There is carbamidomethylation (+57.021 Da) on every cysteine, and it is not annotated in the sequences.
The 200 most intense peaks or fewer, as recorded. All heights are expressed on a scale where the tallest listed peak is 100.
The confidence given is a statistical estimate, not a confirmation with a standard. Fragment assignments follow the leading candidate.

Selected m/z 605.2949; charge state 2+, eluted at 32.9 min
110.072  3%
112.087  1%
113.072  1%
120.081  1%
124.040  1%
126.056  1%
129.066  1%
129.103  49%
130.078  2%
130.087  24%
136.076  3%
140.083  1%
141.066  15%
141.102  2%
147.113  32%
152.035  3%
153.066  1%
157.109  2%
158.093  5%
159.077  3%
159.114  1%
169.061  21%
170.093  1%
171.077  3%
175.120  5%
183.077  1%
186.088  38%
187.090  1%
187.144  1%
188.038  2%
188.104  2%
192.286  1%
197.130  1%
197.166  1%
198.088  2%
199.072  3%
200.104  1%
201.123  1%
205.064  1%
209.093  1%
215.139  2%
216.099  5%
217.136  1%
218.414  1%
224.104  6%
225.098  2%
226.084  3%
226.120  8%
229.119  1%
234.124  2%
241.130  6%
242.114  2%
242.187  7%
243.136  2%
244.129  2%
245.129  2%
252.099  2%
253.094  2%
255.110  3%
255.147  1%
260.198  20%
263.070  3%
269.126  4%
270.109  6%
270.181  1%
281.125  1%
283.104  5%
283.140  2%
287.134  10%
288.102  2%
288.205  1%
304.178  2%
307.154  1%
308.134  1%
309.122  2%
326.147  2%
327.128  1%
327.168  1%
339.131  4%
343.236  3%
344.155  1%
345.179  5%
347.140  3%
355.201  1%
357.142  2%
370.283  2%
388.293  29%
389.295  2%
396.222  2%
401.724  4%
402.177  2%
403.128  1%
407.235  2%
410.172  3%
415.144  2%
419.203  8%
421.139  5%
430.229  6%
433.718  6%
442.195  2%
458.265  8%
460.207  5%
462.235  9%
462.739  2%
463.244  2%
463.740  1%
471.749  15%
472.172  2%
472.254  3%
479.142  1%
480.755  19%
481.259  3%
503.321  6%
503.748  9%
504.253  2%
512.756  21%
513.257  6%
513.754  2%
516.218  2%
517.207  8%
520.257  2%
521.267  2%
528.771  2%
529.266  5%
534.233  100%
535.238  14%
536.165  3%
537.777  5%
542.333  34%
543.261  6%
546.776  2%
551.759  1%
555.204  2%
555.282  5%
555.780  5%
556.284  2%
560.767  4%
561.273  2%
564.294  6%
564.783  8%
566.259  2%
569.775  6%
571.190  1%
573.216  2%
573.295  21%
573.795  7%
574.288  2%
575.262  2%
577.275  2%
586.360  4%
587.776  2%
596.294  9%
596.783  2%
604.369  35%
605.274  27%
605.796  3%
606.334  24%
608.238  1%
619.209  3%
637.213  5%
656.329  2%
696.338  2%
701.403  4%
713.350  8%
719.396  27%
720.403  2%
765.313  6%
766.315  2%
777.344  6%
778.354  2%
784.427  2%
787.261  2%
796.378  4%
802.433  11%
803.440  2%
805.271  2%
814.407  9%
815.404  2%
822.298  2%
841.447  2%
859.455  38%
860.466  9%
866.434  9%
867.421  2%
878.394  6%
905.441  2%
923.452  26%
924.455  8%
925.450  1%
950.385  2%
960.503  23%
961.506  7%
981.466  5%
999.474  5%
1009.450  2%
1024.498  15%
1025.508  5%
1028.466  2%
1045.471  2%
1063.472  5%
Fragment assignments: {"147.113": "y1", "260.198": "y2", "388.293": "y3", "503.321": "y4", "719.396": "y6", "866.434": "y7", "433.718": "y7 2+", "923.452": "y8", "462.235": "y8 2+", "1024.498": "y9", "512.756": "y9 2+", "569.775": "y10 2+", "186.088": "b2", "287.134": "b3", "344.155": "b4", "822.298": "b8", "950.385": "b9", "1063.472": "b10", "129.103": "y1-H2O", "130.087": "y1-NH3", "242.187": "y2-H2O", "370.283": "y3-H2O", "586.360": "y5-H2O", "802.433": "y7-CH4SO", "859.455": "y8-CH4SO", "905.441": "y8-H2O", "430.229": "y8-CH4SO 2+", "960.503": "y9-CH4SO", "480.755": "y9-CH4SO 2+", "503.748": "y9-H2O 2+", "537.777": "y10-CH4SO 2+", "560.767": "y10-H2O 2+", "169.061": "b2-NH3", "269.126": "b3-H2O", "270.109": "b3-NH3", "326.147": "b4-H2O", "327.128": "b4-NH3", "805.271": "b8-NH3", "999.474": "b10-CH4SO", "1045.471": "b10-H2O", "158.093": "a2", "573.295": "precursor-CH4SO 2+", "596.294": "precursor-H2O 2+", "596.783": "precursor-NH3 2+", "327.168": "internal-TDK-H2O", "345.179": "internal-TDK", "421.139": "internal-TGM(ox)D", "458.265": "internal-TDKI", "460.207": "internal-DTDK", "187.090": "b2 isotope", "389.295": "y3 isotope", "462.739": "y8 2+ isotope", "463.244": "y8 2+ 2nd isotope", "481.259": "y9-CH4SO 2+ isotope", "504.253": "y9-H2O 2+ isotope", "513.257": "y9 2+ isotope", "513.754": "y9 2+ 2nd isotope", "561.273": "y10-H2O 2+ isotope", "573.795": "precursor-CH4SO 2+ isotope", "720.403": "y6 isotope", "803.440": "y7-CH4SO isotope", "924.455": "y8 isotope", "961.506": "y9-CH4SO isotope", "1025.508": "y9 isotope"}
Likeliest peptide: ANTGM(ox)DTDKIK
Chance of being right: 99%
Molecular formula: C48H84N14O20S | Monoisotopic mass: 1208.5707 Da | Mass error: +3.8 ppm | Share of listed intensity explained: 51% | Species: Homo sapiens | Observed mass: 1208.575 Da | Stretches of unproven order: D6-T7

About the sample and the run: Material from Homo sapiens was analysed. The experiment used HCD for fragmentation.